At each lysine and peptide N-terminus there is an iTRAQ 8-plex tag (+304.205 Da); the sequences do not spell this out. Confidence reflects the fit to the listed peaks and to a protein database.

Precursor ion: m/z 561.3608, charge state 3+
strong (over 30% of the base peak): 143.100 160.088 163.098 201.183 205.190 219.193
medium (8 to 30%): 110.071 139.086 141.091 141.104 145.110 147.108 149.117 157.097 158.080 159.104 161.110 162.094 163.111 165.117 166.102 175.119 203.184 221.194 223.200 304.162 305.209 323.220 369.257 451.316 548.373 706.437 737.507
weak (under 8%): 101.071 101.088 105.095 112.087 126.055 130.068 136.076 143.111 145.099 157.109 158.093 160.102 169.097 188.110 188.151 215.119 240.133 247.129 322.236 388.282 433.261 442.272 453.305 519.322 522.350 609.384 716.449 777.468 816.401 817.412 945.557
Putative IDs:
* KPAAPSAK, highly likely, 90%
Matched intensity: 11%
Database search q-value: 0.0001
Residues the ladder does not order: P2-A3
Fragment matches: 305.209 tag ion, 369.257 b1²⁺, 451.316 y1, 453.305 b3²⁺, 522.350 y2, 609.384 y3, 706.437 y4, 737.507 b1, 777.468 y5, 945.557 y7

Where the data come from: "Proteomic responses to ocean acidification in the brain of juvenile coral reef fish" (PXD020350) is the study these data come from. The sample material stems from Acanthochromis polyacanthus. Sample conditions: material: whole brain; time: juvenile, 5 weeks old; extract: protein, tryptic peptides, SCX fractionated; mixed channels: control and elevated CO2 (short-term, long-term, inter-generational) for sensitive and tolerant parental phenotypes. Digested with trypsin. Measured on Q Exactive HF.